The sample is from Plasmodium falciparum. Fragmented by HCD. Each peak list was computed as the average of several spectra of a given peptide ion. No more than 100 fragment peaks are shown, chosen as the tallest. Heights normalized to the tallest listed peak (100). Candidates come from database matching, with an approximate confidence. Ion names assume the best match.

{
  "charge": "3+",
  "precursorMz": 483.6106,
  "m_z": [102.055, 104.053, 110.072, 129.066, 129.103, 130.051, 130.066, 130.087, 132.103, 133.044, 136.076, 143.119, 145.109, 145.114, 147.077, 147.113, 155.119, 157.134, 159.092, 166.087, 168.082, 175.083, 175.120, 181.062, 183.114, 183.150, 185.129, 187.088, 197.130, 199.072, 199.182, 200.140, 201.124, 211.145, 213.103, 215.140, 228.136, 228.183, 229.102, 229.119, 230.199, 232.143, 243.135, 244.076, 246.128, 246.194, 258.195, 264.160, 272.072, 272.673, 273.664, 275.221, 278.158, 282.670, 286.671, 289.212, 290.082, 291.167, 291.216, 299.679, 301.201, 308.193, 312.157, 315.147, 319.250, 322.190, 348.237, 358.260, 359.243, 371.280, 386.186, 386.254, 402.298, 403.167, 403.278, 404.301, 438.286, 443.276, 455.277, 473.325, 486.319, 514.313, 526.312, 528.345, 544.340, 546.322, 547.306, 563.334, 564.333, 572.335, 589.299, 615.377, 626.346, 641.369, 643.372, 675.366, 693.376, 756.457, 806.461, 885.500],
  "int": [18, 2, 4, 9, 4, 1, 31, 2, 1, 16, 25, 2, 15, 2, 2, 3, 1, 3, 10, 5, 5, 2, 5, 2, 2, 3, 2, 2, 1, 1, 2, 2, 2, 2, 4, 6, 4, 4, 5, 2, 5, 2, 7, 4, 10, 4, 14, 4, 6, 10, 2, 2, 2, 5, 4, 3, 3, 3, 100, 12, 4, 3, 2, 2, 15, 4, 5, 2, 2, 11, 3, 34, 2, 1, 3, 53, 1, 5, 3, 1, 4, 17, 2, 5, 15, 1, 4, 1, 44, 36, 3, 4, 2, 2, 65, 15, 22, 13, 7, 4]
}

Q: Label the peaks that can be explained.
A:
  291.216 y1
  404.301 y2
  564.333 y3
  282.670 y3++
  693.376 y4
  806.461 y5
  258.195 b1
  386.254 b2
  572.335 b3
  643.372 b4
  756.457 b5
  885.500 b6
  546.322 y3-H2O
  547.306 y3-NH3
  675.366 y4-H2O
  626.346 b4-NH3
  230.199 a1
  358.260 a2
  544.340 a3
  615.377 a4
  157.134 internal AL-CO
  185.129 internal AL
  215.140 internal LE-CO
  243.135 internal LE
  272.072 internal EC[+57.0215]-H2O
  290.082 internal EC[+57.0215]
  315.147 internal QW
  386.186 internal QWA
  403.167 internal LEC[+57.0215]
  102.055 immonium E
  133.044 immonium C(cam)
  159.092 immonium W
  145.109 cleaved tag

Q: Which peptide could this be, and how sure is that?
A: [+144.1021]-LQWALEC[+57.0215]LK[+144.1021] (0.99)

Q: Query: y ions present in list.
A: y1, y2, y3, y4 and y5.

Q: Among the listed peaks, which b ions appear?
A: b1, b2, b3, b4, b5 and b6.

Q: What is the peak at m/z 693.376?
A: The signal at m/z 693.376 corresponds to y4, namely the last 4 residues (ECLK), charge 1+.

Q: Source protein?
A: Aminopeptidase N (M1AAP, O96935), residues 422 to 430.